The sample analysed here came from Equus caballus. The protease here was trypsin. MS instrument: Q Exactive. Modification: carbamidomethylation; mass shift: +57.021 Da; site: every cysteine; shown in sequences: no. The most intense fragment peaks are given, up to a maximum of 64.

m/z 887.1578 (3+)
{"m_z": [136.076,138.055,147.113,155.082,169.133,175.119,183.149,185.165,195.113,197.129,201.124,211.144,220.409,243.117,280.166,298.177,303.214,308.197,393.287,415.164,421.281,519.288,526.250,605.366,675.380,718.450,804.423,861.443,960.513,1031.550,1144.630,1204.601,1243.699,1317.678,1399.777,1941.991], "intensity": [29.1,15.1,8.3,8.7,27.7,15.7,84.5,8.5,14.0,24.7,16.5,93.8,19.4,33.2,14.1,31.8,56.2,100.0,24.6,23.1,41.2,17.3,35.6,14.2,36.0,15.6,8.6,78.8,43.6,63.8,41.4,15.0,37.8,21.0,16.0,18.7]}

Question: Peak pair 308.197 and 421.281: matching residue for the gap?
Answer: The spacing of 113.084 matches leucine or isoleucine (L/I), whose residue mass is 113.084.

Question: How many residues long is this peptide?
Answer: 27 amino acid residues.

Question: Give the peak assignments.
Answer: y1 +K (147.113), y2 +R (303.214), y4 +TD (519.288), y6 +GV (675.380), y7 +E (804.423), y8 +G (861.443), y9 +V (960.513), y10 +A (1031.550), y11 +I (1144.630), y12 +V (1243.699), y20 (1941.991), b2 +LP (211.144), b3 +P (308.197), b4 +L (421.281), b7 +PVT (718.450), b14 (1317.678), a2 (183.149), a4 (393.287), int(PG) (155.082), int(PV-CO) (169.133), int(PP) (195.113), int(PV) (197.129), int(VT) (201.124), int(PVT-H2O) (280.166), int(PVT) (298.177), int(PGME) (415.164), int(PPLPVT) (605.366)

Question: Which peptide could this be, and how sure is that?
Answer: LPPLPVTPGMEGAGVVIAVGEGVTDRK [near certain, 99%]

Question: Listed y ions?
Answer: y1, y2, y4, y6, y7, y8, y9, y10, y11, y12 and y20.

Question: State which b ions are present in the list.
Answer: b2, b3, b4, b7 and b14.

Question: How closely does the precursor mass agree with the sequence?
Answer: By calculation the m/z is 887.1544, which means an error of +3.8 ppm.